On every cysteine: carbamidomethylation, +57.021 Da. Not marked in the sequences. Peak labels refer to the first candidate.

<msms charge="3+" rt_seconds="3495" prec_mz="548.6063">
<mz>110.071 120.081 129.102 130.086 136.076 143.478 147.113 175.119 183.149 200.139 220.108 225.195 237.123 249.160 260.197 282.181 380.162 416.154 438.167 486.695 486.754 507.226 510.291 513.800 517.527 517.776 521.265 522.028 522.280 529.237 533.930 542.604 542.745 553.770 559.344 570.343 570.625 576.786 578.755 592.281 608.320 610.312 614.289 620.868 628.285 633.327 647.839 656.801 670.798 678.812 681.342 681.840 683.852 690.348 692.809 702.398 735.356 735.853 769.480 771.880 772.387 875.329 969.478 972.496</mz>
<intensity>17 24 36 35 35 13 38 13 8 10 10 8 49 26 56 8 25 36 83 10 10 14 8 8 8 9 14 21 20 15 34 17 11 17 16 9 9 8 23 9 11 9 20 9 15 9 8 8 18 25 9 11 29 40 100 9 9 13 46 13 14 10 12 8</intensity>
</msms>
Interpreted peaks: 260.197 is y2, 237.123 is a2, 769.480 is y7, 690.348 is y12(2+), 147.113 is y1, 129.102 is y1-18, 130.086 is y1-17, 136.076 is imm. Y, 542.604 is precursor-18(3+), 559.344 is y5, 772.387 is y13(2+) 13C, 771.880 is y13(2+), 681.840 is y12-17(2+), 875.329 is b7, 633.327 is y11(2+), 681.342 is y12-18(2+), 576.786 is y10(2+), 510.291 is PIAVE internal, 282.181 is PIA internal
Peptide call: TYNIMVDPIAVEIK and a calcium ion in place of two protons (+37.947 Da), position not fixed by the fragments [0.90]
Protein's organism: Caenorhabditis elegans

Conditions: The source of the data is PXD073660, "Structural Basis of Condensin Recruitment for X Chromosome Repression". The sample comes from Caenorhabditis elegans. Experimental condition: treatment: BS3 cross-linking; dose: 0.5 mM BS3; extract: in-gel trypsin digest of cross-linked bands. Digestion: trypsin. Note that the instrument was Orbitrap Ascend.